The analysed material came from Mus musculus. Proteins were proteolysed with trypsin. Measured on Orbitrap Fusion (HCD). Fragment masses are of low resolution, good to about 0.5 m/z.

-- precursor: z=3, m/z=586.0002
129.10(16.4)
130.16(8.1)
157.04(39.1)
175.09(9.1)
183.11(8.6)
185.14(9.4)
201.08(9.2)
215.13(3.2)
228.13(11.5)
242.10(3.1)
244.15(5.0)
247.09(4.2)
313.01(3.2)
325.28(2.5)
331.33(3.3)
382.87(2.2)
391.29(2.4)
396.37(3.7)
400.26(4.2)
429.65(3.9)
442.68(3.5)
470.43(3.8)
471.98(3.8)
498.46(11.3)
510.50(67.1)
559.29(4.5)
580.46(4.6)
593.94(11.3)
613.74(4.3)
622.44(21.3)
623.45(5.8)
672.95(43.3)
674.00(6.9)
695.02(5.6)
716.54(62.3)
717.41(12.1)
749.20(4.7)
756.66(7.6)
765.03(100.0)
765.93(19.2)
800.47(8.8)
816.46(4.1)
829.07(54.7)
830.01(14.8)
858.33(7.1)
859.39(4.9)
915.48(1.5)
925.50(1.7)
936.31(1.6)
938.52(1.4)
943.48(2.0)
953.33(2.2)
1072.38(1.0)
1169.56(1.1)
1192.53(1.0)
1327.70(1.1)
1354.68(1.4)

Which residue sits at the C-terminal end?
R, arginine.

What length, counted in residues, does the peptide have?
It has 17 residues.

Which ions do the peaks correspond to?
175.09: y1, 201.08: y3^2+, 593.94: y10^2+, 396.37: y10^3+, 622.44: y11^2+, 672.95: y12^2+, 716.54: y13^2+, 765.03: y14^2+, 510.50: y14^3+, 800.47: y15^2+, 829.07: y16^2+, 157.04: b2, 228.13: b3, 129.10: a2

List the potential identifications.
1. VGAPSTGPFLRGNTIIR (99%)